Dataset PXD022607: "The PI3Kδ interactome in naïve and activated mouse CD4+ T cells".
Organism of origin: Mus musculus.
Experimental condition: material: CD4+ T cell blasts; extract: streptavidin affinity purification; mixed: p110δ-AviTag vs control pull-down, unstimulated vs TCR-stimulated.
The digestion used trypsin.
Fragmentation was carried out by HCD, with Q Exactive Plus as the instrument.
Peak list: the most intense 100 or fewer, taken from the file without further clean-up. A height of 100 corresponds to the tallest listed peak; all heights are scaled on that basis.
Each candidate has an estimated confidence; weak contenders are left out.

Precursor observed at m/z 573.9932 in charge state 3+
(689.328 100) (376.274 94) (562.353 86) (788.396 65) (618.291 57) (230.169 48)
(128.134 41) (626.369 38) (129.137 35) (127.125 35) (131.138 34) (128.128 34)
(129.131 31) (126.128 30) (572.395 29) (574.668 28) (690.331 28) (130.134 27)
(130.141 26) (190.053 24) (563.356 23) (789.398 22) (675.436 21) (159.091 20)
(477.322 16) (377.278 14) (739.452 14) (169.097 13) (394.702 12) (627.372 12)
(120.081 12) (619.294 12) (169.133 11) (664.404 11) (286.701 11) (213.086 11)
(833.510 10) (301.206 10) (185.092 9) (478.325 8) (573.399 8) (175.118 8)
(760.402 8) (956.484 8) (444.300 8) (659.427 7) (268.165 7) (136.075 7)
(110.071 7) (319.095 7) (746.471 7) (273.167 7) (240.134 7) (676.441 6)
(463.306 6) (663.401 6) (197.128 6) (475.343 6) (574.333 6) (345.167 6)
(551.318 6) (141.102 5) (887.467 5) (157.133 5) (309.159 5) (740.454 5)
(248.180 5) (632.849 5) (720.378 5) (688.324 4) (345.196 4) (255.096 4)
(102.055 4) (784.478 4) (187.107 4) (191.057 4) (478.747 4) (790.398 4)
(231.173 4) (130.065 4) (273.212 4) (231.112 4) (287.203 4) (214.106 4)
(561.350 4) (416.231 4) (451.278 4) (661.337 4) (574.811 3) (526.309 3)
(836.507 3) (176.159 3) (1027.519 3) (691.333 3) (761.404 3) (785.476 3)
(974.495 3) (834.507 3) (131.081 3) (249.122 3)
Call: (+229.16)-DASDAVVSAIWK(+229.16)
P(correct): 99%
Modified residues: a TMT 6/10/11-plex tag on the N-terminus and a TMT 6/10/11-plex tag on K12
Precursor error: -1.8 ppm
Matched intensity: 68%
Backbone bonds with an ion: 10 of 11
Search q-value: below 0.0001
Source protein: Telomere-associated protein RIF1 (Rif1, Q6PR54)
Protein's organism: Mus musculus
Neutral mass: 1718.958 Da
Stretches of unproven order: S3-D4
Assignments:
- b5, 689.328
- y1, 376.274
- y2, 562.353
- b6, 788.396
- b4, 618.291
- cleaved tag, 230.169
- reporter, 128.134
- reporter, 129.137
- reporter, 127.125
- reporter, 131.138
- reporter, 128.128
- reporter, 129.131
- reporter, 126.128
- b5+i, 690.331
- reporter, 130.134
- reporter, 130.141
- y2+i, 563.356
- b6+i, 789.398
- y3, 675.436
- immonium W, 159.091
- y1+i, 377.278
- int(VS-H2O), 169.097
- b4+i, 619.294
- y5, 833.510
- a6, 760.402
- b8-H2O, 956.484
- y4, 746.471
- y2-NH3(2+), 273.167
- y3+i, 676.441
- b7, 887.467
- b1, 345.196
- int(VS), 187.107
- b6+2i, 790.398
- cleaved tag+i, 231.173
- b2, 416.231
- a5, 661.337
- b9-H2O, 1027.519
- b5+2i, 691.333
- a6+i, 761.404
- b8, 974.495
- y5+i, 834.507